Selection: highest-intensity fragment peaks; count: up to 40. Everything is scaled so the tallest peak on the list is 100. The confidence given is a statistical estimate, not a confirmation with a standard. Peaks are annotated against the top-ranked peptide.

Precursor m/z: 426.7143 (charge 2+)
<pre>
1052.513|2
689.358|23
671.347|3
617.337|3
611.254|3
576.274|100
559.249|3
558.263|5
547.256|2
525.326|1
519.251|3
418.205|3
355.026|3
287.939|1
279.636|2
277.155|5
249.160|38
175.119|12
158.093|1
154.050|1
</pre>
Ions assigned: y1-17 (158.093) | y1 (175.119) | a2 (249.160) | b2 (277.155) | y5-18^2+ (279.636) | y3 (418.205) | y4 (519.251) | y5-18 (558.263) | y5-17 (559.249) | y5 (576.274) | y6-18 (671.347) | y6 (689.358)
Plausible peptides: {"YLGTQDR": 0.99}
Modifications: none; Formula: C36H57N11O13; Monoisotopic mass: 851.4137 Da; Precursor mass error: +0.4 ppm; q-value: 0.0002; Protein: Zinc finger CCCH-type antiviral protein 1 (Zc3hav1, Q3UPF5); Protein positions: 296-302; Species: Mus musculus; Residues the ladder does not order: Q5-D6

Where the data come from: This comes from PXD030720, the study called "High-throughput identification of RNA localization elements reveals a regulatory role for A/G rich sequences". Organism of origin: Mus musculus. Sample conditions: material: RNA pull-down eluate from differentiated neuronal cell lysate; extract: desthiobiotinylated RNA affinity purification. Digested with trypsin. The instrument used was Q Exactive HF. These are deconvoluted peaks, so an ion of higher charge, the precursor included, can appear at its 1+ m/z.